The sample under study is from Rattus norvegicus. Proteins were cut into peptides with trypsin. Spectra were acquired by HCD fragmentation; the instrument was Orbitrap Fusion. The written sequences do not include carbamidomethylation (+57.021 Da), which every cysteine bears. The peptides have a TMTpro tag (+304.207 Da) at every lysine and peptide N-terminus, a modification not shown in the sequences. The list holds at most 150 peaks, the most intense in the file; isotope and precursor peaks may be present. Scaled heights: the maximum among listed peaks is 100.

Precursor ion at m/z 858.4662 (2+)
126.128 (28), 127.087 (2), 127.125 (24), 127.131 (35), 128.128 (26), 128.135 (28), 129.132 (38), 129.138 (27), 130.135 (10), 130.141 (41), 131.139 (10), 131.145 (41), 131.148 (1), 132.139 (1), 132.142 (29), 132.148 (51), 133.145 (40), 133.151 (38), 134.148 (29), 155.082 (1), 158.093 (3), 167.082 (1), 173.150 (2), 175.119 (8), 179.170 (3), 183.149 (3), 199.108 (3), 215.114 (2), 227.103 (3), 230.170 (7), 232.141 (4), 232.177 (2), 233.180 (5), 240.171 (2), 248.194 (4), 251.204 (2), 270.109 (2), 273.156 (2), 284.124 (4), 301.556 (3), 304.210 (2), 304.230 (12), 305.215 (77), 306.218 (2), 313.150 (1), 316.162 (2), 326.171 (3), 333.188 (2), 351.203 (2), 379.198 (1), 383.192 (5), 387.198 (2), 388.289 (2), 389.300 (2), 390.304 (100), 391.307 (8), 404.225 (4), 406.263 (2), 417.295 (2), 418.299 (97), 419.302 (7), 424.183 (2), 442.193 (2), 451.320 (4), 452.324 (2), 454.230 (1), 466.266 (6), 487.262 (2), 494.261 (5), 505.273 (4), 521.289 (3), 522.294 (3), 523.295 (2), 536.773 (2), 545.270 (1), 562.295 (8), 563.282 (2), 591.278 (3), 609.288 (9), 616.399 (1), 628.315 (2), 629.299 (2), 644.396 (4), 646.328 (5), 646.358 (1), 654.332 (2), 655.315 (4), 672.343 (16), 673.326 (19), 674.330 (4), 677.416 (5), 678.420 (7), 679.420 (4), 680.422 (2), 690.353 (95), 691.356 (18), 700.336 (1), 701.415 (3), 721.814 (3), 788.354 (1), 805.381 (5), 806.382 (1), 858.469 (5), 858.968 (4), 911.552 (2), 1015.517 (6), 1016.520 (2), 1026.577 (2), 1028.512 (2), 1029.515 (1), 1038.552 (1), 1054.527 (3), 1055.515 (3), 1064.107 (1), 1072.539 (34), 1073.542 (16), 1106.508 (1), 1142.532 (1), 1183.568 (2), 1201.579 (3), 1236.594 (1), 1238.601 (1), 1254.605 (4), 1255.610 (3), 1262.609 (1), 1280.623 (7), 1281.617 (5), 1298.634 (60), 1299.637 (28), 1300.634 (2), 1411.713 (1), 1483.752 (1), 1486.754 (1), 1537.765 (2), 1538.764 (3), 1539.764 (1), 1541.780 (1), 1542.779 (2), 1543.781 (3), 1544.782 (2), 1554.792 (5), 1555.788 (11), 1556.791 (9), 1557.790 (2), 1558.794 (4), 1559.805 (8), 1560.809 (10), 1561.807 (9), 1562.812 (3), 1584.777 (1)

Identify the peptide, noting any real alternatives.
IPEGPIDQGTATGR
ID confidence: secure

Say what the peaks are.
126.128 (reporter), 127.087 (GP-CO internal), 127.125 (reporter), 127.131 (reporter), 128.128 (reporter), 128.135 (reporter), 129.132 (reporter), 129.138 (reporter), 130.135 (reporter), 130.141 (reporter), 131.139 (reporter), 131.145 (reporter), 131.148 (reporter), 132.139 (reporter), 132.142 (reporter), 132.148 (reporter), 133.145 (reporter), 133.151 (reporter), 134.148 (reporter), 155.082 (GP internal), 158.093 (y1-NH3+), 175.119 (y1+), 199.108 (PE-CO internal), 215.114 (y2-NH3+), 227.103 (PE internal), 232.141 (y2+), 284.124 (PEG internal), 305.215 (tag ion), 306.218 (tag ion isotope), 316.162 (y3-NH3+), 326.171 (PID internal), 333.188 (y3+), 383.192 (GPID internal), 387.198 (y4-NH3+), 390.304 (a1+), 391.307 (a1+ isotope), 404.225 (y4+), 418.299 (b1+), 419.302 (b1+ isotope), 454.230 (PIDQ internal), 487.262 (y5-H2O+), 494.261 (PEGPI internal), 505.273 (y5+), 536.773 (y11++), 545.270 (y6-NH3+), 562.295 (y6+), 609.288 (PEGPID internal), 616.399 (a3+), 644.396 (b3+), 672.343 (y7-H2O+), 673.326 (y7-NH3+), 674.330 (y7-NH3+ isotope), 690.353 (y7+), 691.356 (y7+ isotope), 701.415 (b4+), 788.354 (y8-NH3+), 805.381 (y8+), 806.382 (y8+ isotope), 858.469 (precursor++), 858.968 (precursor++ isotope), 911.552 (b6+), 1015.517 (y10+), 1016.520 (y10+ isotope), 1026.577 (b7+), 1054.527 (y11-H2O+), 1055.515 (y11-NH3+), 1072.539 (y11+), 1073.542 (y11+ isotope), 1183.568 (y12-H2O+), 1201.579 (y12+), 1280.623 (y13-H2O+), 1281.617 (y13-H2O+ isotope), 1298.634 (y13+), 1299.637 (y13+ isotope), 1300.634 (y13+ 2nd isotope)

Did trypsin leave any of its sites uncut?
No missed sites.